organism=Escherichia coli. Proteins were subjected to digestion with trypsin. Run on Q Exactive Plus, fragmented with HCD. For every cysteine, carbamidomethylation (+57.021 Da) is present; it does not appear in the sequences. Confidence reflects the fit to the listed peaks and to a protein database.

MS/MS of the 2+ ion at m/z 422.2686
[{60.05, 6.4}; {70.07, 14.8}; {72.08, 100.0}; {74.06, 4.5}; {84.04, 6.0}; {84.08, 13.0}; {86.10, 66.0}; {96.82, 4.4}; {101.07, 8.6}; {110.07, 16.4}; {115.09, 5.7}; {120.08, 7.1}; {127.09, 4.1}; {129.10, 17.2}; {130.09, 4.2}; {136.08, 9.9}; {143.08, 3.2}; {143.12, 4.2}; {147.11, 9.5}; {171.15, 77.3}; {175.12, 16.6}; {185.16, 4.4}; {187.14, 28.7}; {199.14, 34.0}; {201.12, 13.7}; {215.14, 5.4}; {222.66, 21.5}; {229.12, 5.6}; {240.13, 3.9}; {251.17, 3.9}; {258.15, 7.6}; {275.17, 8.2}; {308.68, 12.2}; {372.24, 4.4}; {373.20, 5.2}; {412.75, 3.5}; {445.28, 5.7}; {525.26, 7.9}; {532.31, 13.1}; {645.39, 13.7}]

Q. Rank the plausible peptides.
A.
1. VVISGLQK (99%)

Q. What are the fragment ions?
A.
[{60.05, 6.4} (immonium S); {70.07, 14.8} (unknown); {72.08, 100.0} (immonium V); {74.06, 4.5} (unknown); {84.04, 6.0} (immonium Q-NH3); {84.08, 13.0} (immonium K-NH3); {86.10, 66.0} (immonium L/I); {96.82, 4.4} (unknown); {101.07, 8.6} (immonium Q); {110.07, 16.4} (unknown); {115.09, 5.7} (unknown); {120.08, 7.1} (unknown); {127.09, 4.1} (unknown); {129.10, 17.2} (y1-H2O); {130.09, 4.2} (y1-NH3); {136.08, 9.9} (unknown); {143.08, 3.2} (unknown); {143.12, 4.2} (unknown); {147.11, 9.5} (y1); {171.15, 77.3} (a2); {175.12, 16.6} (unknown); {185.16, 4.4} (unknown); {187.14, 28.7} (unknown); {199.14, 34.0} (b2); {201.12, 13.7} (IS internal); {215.14, 5.4} (unknown); {222.66, 21.5} (unknown); {229.12, 5.6} (unknown); {240.13, 3.9} (unknown); {251.17, 3.9} (unknown); {258.15, 7.6} (y2-NH3); {275.17, 8.2} (y2); {308.68, 12.2} (unknown); {372.24, 4.4} (unknown); {373.20, 5.2} (unknown); {412.75, 3.5} (unknown); {445.28, 5.7} (y4); {525.26, 7.9} (unknown); {532.31, 13.1} (y5); {645.39, 13.7} (y6)]

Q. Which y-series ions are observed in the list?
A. y1, y2, y4, y5 and y6.